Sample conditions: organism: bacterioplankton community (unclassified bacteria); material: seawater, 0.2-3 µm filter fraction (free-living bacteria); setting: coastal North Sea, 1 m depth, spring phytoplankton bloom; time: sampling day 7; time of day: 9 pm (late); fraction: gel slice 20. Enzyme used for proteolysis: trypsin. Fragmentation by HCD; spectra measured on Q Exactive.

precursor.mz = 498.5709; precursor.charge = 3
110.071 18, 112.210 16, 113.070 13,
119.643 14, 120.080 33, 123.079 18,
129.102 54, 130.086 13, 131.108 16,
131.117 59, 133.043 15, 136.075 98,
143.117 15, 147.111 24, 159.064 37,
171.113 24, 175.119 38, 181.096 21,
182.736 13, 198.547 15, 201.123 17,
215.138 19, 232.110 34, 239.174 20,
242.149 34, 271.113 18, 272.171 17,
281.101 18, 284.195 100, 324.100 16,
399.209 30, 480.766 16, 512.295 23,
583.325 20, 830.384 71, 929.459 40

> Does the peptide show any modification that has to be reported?
Yes, specifically carbamidomethylation on C4 and carbamidomethylation on C7.

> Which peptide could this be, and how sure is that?
LQYC(cam)VSC(cam)AIHSR, 99%

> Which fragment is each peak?
* 110.071 = immonium H
* 133.043 = immonium C(cam)
* 136.075 = immonium Y
* 175.119 = y1
* 242.149 = b2
* 399.209 = y3
* 512.295 = y4
* 583.325 = y5
* 830.384 = y7
* 929.459 = y8